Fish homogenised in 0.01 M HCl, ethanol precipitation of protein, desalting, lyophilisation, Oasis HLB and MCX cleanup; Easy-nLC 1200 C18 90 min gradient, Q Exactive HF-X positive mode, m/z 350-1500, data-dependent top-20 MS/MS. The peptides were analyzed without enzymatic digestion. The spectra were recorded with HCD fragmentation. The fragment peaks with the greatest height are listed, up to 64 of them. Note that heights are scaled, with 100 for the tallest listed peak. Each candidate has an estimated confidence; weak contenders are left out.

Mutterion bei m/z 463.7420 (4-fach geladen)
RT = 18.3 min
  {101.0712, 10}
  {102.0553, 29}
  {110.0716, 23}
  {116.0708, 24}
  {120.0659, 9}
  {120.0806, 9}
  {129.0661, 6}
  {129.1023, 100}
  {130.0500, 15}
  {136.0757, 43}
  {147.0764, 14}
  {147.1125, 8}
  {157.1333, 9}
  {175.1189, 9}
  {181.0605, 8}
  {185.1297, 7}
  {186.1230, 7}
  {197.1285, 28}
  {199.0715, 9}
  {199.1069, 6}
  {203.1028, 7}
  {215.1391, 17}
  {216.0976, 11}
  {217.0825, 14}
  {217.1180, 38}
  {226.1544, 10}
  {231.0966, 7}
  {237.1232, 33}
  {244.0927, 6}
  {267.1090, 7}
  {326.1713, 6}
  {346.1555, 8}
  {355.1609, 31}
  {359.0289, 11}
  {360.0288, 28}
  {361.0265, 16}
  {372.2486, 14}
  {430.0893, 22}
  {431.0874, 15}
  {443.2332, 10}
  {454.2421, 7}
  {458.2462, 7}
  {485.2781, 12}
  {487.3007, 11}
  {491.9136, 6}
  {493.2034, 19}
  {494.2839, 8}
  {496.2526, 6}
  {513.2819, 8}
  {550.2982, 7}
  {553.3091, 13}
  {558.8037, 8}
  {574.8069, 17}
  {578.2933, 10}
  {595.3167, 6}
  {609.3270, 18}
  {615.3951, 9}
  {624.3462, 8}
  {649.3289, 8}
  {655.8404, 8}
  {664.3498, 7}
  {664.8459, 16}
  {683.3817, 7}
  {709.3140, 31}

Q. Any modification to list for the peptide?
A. No, nothing to report.

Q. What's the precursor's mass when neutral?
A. Taking the proton mass 1.00728 off the m/z and then multiplying by 4 gives 1850.939 Da.

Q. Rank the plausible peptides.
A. ELTYQTEEDKKNVVR
How sure: secure
Alternatives: none close

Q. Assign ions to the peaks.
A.
  175.1189 y1
  487.3007 y4
  615.3951 y5
  372.2486 y6 2+
  494.2839 y8 2+
  558.8037 y9 2+
  609.3270 y10 2+
  485.2781 y8-H2O 2+
  550.2982 y9-NH3 2+
  664.3498 y11-H2O 2+
  664.8459 y11-NH3 2+
  326.1713 b3-H2O
  102.0553 a1
  215.1391 a2
  101.0712 imm Q
  136.0757 imm Y

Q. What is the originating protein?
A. Fast skeletal muscle myosin heavy chain isoform 2 (G0YU49), residues 1852 to 1866; number of other genes with the same peptide: 3.

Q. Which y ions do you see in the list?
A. y1, y4, y5, y6, y8, y9 and y10.